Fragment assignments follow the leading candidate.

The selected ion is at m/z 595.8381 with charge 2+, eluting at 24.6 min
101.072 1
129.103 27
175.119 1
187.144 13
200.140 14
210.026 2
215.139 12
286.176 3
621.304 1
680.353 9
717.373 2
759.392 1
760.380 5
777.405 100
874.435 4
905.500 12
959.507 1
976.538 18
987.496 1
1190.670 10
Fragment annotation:
ion	m/z
y1 +R	175.119
y5	680.353
y6 +P	777.405
y7 +K	905.500
y8 +A	976.538
b2 +TL	215.139
b3 +A	286.176
y6-NH3	760.380
y8-NH3	959.507
a2	187.144
prec	1190.670
internal AK	200.140
Interpretation: TLAKPPNFFR (confidence 0.99)
Modified residues: none
Molecular formula: C57H87N15O13
Monoisotopic mass: 1189.6608 Da
Mass error: +0.7 ppm
Observed mass: 1189.662 Da

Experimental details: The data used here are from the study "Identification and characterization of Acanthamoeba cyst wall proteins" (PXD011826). Sample origin: Acanthamoeba castellanii str. Neff. Recorded for this sample: strain: Neff; material: purified mature cyst walls. Cleavage enzyme: trypsin.